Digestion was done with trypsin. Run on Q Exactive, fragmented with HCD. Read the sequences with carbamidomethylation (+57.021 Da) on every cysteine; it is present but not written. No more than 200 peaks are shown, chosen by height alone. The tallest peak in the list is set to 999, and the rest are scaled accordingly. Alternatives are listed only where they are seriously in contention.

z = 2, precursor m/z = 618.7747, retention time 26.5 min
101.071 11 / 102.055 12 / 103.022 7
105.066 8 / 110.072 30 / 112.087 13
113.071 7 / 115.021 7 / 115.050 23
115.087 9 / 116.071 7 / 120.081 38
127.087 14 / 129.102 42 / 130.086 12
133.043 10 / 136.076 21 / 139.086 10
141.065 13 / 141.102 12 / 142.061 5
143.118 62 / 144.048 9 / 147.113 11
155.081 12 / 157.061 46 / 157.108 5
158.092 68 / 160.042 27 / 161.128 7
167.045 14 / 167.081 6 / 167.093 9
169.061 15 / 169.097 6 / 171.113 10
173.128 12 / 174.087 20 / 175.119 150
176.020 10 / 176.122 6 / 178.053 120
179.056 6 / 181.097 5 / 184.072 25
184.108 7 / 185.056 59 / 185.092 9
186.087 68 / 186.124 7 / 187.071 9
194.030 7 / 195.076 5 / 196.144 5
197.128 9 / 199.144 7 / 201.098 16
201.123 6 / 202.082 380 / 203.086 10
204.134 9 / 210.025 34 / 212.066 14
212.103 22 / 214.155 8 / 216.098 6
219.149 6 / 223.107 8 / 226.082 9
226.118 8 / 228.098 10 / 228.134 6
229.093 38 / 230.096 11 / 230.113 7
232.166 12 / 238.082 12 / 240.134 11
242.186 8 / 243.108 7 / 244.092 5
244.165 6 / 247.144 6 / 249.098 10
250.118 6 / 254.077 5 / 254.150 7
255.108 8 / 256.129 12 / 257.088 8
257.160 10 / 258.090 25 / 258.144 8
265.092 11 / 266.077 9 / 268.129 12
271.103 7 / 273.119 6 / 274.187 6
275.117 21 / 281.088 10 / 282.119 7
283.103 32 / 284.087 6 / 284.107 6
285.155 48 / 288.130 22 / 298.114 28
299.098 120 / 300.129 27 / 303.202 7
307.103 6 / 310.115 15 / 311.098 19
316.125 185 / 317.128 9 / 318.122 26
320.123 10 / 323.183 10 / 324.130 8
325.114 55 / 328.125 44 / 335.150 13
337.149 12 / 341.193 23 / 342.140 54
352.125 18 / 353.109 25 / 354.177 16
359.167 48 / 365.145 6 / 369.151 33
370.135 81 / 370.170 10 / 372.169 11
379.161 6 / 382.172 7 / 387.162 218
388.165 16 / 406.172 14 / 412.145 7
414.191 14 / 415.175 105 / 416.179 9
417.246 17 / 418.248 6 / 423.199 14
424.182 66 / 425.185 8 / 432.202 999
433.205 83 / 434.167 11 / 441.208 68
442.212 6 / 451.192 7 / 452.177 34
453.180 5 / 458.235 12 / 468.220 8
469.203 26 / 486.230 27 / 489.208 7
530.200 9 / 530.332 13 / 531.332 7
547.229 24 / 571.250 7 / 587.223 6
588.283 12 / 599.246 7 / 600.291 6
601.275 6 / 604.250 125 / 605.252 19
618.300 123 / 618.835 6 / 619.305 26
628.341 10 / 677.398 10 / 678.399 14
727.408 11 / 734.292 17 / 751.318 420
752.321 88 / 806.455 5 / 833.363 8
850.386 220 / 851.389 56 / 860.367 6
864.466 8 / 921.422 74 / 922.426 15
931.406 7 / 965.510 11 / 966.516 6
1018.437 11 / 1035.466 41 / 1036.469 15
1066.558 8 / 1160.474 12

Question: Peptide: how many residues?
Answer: Number of residues: 11.

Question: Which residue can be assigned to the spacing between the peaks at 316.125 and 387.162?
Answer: gap=71.037; residue=alanine (A); residue mass=71.037

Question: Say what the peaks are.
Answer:
y1	175.119
y2	335.150
y3	432.202
y4	547.229
y5	604.250
y6	751.318
y7	850.386
y8	921.422
y9	1035.466
b2	202.082
b3	316.125
b4	387.162
b5	486.230
y1-H2O	157.108
y1-NH3	158.092
y2-NH3	318.122
y3-H2O	414.191
y3-NH3	415.175
y4-NH3	530.200
y5-NH3	587.223
y6-NH3	734.292
y7-NH3	833.363
y9-NH3	1018.437
b2-H2O	184.072
b2-NH3	185.056
b3-H2O	298.114
b3-NH3	299.098
b4-H2O	369.151
b4-NH3	370.135
b5-H2O	468.220
b5-NH3	469.203
a2	174.087
a3	288.130
a4	359.167
a5	458.235
internal AV-CO	143.118
internal AV	171.113
internal NA	186.087
internal NN-CO	201.098
internal VF-CO	219.149
internal NN	229.093
internal PC-CO	230.096
internal VF	247.144
internal PC	258.090
internal NAV	285.155
internal NNA	300.129
internal FGD	320.123
R-NH3 immonium	112.087
F immonium	120.081
C(cam) immonium	133.043
y1 13C	176.122
b2 13C	203.086
b3 13C	317.128
b4 13C	388.165
y3-NH3 13C	416.179
y3 13C	433.205
y5 13C	605.252
y6 13C	752.321
y7 13C	851.389
y8 13C	922.426
y9 13C	1036.469

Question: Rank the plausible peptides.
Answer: SNNAVFGDPCR
How sure: high, 99%

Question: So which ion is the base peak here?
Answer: It is y3 at m/z 432.202: the last 3 residues (PCR), charge 1+.

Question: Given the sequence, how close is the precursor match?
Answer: Error -0.4 ppm vs. calculated m/z 618.7749.

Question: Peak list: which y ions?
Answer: y1, y2, y3, y4, y5, y6, y7, y8 and y9.